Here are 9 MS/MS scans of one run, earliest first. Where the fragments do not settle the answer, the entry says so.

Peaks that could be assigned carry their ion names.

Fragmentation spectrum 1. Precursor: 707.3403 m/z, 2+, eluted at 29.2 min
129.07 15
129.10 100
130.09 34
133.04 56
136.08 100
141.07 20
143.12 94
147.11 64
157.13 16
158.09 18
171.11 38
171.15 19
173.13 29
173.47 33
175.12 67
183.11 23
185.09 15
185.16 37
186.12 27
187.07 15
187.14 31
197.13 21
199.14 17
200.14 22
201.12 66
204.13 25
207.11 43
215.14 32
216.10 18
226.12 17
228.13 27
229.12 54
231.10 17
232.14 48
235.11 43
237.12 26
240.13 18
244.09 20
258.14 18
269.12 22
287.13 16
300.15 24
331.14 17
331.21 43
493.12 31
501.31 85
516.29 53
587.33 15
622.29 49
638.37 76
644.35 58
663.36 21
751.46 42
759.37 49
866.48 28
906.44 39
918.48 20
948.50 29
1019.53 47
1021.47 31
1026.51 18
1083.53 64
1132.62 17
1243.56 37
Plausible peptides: not identified

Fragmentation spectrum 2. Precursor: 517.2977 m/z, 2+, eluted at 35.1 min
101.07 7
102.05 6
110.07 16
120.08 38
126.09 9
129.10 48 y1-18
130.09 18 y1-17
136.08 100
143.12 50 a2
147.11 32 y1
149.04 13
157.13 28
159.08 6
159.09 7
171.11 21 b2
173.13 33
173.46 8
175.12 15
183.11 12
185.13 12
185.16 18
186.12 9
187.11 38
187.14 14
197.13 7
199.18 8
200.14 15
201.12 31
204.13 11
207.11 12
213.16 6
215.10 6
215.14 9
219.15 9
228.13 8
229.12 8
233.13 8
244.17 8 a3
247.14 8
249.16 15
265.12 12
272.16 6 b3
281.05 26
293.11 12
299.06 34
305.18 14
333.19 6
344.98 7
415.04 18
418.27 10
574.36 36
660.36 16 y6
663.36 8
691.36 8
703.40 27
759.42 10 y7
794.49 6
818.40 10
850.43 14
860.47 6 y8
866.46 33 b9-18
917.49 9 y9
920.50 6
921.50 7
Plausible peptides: {"LGTVDLDAVK as its M+3 isotope": "98%"}
PTMs: none
Monoisotopic mass: 1029.5706 Da
Order not shown by the fragments: D5-V9

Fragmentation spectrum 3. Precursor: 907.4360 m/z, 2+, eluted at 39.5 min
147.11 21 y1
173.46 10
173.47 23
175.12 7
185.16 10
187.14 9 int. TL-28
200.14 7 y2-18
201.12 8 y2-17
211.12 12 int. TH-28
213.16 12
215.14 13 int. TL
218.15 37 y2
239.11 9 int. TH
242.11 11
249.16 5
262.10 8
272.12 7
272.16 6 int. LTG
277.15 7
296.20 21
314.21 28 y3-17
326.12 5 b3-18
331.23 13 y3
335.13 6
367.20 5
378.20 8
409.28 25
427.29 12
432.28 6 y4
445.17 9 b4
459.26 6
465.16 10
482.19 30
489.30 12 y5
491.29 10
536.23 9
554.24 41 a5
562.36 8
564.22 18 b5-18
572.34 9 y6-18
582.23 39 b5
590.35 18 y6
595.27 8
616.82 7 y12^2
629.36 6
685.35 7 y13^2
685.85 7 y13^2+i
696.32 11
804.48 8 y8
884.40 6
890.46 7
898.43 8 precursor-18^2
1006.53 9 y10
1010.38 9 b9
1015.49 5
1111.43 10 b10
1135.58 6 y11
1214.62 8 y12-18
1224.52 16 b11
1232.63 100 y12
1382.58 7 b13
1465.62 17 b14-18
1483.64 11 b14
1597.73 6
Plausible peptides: {"C[Pyro-carbamidomethyl]TVTHPESDTLTGTIAK": "70%"}

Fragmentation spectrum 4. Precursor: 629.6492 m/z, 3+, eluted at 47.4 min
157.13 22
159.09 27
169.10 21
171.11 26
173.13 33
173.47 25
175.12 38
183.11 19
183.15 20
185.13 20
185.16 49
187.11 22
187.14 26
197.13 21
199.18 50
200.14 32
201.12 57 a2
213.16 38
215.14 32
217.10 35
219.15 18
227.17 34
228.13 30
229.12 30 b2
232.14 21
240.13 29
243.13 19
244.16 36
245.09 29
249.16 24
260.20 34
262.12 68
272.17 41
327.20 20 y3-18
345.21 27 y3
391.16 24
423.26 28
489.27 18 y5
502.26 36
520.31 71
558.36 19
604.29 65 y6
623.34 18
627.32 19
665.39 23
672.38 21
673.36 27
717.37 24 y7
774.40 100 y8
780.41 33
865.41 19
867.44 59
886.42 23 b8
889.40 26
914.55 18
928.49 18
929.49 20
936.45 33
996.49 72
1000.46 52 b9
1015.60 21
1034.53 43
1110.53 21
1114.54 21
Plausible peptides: {"DLKDLDDANIGLN[Deamidated]GSPTK": "90%"}
PTMs: deamidation on N13
Monoisotopic mass: 1885.9269 Da
Precursor error: -0.6 ppm
Order not shown by the fragments: D1-L2, K3-A8, G14-S15, P16-K18

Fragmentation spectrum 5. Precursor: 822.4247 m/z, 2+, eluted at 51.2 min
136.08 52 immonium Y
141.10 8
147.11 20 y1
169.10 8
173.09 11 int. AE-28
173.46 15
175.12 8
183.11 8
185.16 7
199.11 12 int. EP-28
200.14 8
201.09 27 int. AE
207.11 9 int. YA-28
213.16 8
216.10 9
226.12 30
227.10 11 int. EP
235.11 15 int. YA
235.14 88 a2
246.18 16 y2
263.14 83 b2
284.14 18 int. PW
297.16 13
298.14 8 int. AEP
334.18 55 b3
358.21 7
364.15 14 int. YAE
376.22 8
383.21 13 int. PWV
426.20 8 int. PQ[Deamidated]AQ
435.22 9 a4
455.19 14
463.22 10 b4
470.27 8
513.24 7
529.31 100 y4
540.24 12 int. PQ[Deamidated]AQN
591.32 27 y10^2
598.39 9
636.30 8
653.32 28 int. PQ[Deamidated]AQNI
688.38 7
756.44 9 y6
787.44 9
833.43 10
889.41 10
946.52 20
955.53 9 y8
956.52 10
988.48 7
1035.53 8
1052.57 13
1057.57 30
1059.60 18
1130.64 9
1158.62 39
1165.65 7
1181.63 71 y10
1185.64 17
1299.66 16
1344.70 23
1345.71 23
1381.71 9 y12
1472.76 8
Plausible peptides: {"VYAEPQ[Deamidated]AQNIPWVK": "55%", "VYAEPQAQ[Deamidated]NIPWVK": "40%"}
The site of the modification is ambiguous.

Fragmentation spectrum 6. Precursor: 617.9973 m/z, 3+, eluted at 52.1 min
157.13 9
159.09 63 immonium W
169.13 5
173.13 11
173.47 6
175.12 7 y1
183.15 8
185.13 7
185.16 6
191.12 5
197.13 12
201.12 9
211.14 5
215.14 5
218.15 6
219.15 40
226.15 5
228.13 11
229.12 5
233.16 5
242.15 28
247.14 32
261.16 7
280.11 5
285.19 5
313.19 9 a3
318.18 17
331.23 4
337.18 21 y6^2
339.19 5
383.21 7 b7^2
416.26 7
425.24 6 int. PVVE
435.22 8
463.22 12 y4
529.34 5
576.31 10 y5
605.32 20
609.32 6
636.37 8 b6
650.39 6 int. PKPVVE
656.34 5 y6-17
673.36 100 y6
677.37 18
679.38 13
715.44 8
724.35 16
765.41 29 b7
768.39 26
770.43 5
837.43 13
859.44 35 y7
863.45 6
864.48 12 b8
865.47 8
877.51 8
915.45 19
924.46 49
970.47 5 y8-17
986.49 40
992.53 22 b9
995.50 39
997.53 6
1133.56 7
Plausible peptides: {"DPKPVVEVQWPLNSSR as its M+1 isotope": "99%"}
PTMs: none
Monoisotopic mass: 1849.9686 Da
Order not shown by the fragments: D1-V6, N13-S15

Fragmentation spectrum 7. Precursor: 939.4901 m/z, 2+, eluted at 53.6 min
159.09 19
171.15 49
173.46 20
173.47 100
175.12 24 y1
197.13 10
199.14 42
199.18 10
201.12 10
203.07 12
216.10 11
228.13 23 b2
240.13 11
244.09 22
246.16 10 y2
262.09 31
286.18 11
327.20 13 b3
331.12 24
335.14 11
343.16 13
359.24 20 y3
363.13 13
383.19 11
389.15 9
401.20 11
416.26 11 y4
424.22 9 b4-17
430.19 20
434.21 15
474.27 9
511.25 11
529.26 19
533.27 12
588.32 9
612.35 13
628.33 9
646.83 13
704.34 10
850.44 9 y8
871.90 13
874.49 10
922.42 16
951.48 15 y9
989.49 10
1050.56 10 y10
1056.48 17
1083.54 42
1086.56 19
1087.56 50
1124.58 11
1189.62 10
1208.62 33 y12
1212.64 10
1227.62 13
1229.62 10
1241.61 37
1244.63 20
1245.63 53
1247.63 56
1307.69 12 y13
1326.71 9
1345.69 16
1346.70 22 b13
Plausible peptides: {"LNVNEVGTVTYVGDGIAR as its M+1 isotope": "95%"}
PTMs: none
Monoisotopic mass: 1875.9690 Da
Order not shown by the fragments: L1-N2, N4-E5, G7-T8, Y11-G13

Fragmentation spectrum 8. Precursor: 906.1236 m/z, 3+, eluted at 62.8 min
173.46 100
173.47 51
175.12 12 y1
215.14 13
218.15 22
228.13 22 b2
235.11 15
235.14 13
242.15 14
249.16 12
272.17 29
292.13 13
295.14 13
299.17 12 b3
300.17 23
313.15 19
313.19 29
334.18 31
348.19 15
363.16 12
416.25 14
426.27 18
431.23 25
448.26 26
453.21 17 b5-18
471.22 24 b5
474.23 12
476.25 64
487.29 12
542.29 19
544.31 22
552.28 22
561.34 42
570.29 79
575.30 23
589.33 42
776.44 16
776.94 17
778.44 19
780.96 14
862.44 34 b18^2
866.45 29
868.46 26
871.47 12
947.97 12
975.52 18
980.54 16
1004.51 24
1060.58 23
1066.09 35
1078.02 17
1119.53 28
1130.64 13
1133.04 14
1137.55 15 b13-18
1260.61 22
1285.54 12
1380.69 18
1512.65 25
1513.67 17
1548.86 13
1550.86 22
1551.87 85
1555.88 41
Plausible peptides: {"LNADGSIAGIADGVFHKGMGRC[Carbamidomethyl]IAER as its M+1 isotope": "35%", "VAYVQM[Oxidation]LQSQGLLHDTYVYGVDAK as its M+2 isotope": "5%"}
Another sequence also explains some of the peaks.

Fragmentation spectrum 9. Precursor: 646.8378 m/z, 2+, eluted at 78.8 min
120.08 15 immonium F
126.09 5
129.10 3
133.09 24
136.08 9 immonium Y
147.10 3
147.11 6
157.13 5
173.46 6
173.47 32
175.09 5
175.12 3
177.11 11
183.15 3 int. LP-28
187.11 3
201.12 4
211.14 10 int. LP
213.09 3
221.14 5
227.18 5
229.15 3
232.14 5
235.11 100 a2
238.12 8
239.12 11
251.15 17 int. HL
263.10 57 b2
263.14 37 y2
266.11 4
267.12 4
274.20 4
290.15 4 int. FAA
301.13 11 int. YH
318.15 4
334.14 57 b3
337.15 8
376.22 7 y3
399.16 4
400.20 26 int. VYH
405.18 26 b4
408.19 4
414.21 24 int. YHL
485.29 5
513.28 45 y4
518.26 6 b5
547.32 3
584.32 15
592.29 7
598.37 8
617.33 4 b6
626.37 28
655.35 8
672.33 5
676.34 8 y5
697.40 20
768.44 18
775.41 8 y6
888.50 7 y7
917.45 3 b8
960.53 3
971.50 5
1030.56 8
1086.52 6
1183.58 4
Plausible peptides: {"DFAAIVYHLPF": "99%"}
PTMs: none
Monoisotopic mass: 1291.6601 Da
Precursor error: +0.7 ppm
Order not shown by the fragments: D1-F2, P10-F11

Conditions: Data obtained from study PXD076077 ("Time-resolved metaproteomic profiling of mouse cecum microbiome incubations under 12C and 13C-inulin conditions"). Digestion of the proteins employed trypsin. Acquisition details: instrument Orbitrap Fusion, fragmentation HCD.